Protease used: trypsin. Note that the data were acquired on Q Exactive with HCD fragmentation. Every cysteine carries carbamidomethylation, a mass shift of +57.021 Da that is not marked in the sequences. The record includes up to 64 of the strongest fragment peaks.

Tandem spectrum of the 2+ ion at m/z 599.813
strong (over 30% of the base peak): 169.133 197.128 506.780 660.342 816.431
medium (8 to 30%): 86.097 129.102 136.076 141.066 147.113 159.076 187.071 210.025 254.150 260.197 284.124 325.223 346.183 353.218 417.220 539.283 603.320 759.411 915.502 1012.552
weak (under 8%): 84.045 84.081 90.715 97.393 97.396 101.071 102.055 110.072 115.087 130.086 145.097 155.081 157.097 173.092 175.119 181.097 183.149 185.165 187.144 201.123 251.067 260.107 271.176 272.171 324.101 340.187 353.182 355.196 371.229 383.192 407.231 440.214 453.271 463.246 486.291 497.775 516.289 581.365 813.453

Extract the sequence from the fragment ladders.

The precursor has m/z 599.813 and charge 2+, which gives a neutral mass of 1197.611 Da.

y series from the C-terminal end, starting value H2O + H+ (19.018):
y1 175.119: +156.101 = R
y(n) 346.183: +171.064 = a gap consistent with G + N
y(n) 417.220: +71.037 = A
y(n) 516.289: +99.069 = V
y(n) 603.320: +87.031 = S
y(n) 660.342: +57.022 = G
y(n) 759.411: +99.069 = V
y(n) 816.431: +57.020 = G
y(n) 915.502: +99.071 = V
y(n) 1012.552: +97.050 = P
Last y ion to MH+: 186.07 = a gap consistent with W, or A + D, or E + G

b ions, from the N-terminus, starting at a proton (1.007):
b(n) 187.071: +186.064 = a gap consistent with W, or A + D, or E + G
b(n) 284.124: +97.053 = P
b(n) 383.192: +99.068 = V
b(n) 440.214: +57.022 = G
b(n) 539.283: +99.069 = V

Partial sequence: [186.064]PVGVGSVA[171.064]R.

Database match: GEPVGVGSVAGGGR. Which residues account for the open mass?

The gap of 186.064 is GE, calculated 186.064.
The gap of 171.064 is GGG, calculated 171.064.
Calculated mass 1197.610 Da; observed 1197.611 Da.

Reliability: 0.99
Peak identities:
| m/z | ion |
|---|---|
| 84.05 | immonium E-H2O |
| 102.06 | immonium E |
| 129.10 | VG-CO internal |
| 157.10 | VG internal |
| 159.08 | a2+ |
| 169.13 | PV-CO internal |
| 175.12 | y1+ |
| 187.07 | b2+ |
| 197.13 | PV internal |
| 254.15 | PVG internal |
| 284.12 | b3+ |
| 346.18 | y4+ |
| 353.22 | PVGV internal |
| 355.20 | a4+ |
| 383.19 | b4+ |
| 417.22 | y5+ |
| 440.21 | b5+ |
| 497.78 | y12-H2O++ |
| 506.78 | y12++ |
| 516.29 | y6+ |
| 539.28 | b6+ |
| 603.32 | y7+ |
| 660.34 | y8+ |
| 759.41 | y9+ |
| 816.43 | y10+ |
| 915.50 | y11+ |
| 1012.55 | y12+ |